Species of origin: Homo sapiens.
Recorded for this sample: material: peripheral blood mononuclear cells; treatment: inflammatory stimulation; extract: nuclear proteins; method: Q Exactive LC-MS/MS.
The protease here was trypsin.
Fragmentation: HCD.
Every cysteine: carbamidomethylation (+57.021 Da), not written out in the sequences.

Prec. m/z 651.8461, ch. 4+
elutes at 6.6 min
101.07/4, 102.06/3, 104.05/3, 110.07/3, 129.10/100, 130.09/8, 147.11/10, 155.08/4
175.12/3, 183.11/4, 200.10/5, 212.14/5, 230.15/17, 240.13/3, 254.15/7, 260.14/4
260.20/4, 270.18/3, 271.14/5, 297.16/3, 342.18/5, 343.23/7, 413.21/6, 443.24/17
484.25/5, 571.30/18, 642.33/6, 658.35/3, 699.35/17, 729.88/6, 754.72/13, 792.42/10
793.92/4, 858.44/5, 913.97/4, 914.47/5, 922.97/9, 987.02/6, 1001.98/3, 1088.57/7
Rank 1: TKISAMKEEKEQLSAERQEQIK
Posterior probability: 0.90
Next best: none
Share of listed intensity explained: 66% | Protein: Structural maintenance of chromosomes protein 3 (SMC3, Q9UQE7) | Protein's organism: Homo sapiens | Measured neutral mass: 2603.355 Da | Order taken from the database: T1-K2, S4-M6, E11-L13, S14-Q20
Peak assignments:
101.07/4 imm. Q, 102.06/3 imm. E, 104.05/3 imm. M, 110.07/3 n/a, 129.10/100 y1-H2O, 130.09/8 y1-NH3, 147.11/10 y1, 155.08/4 n/a
175.12/3 n/a, 183.11/4 n/a, 200.10/5 n/a, 212.14/5 b2-H2O, 230.15/17 b2, 240.13/3 n/a, 254.15/7 b7^3+, 260.14/4 n/a
260.20/4 y2, 270.18/3 n/a, 271.14/5 n/a, 297.16/3 n/a, 342.18/5 n/a, 343.23/7 b3, 413.21/6 n/a, 443.24/17 n/a
484.25/5 n/a, 571.30/18 n/a, 642.33/6 n/a, 658.35/3 y16^3+, 699.35/17 n/a, 729.88/6 y12^2+, 754.72/13 y19^3+, 792.42/10 y20^3+
793.92/4 y13^2+, 858.44/5 n/a, 913.97/4 y15-H2O^2+, 914.47/5 y15-H2O^2+ isotope, 922.97/9 y15^2+, 987.02/6 y16^2+, 1001.98/3 n/a, 1088.57/7 y9
Probable second peptide in the scan: GAAAAAAASGAAGGGGGGAGAGAPGGGR, 3+, precursor 651.65. Ions: 175.12: y1, 200.10: b3, 271.14: b4, 342.18: b5, 413.21: b6, 443.24: y5, 484.25: b7, 571.30: y7, 642.33: y8, 699.35: y9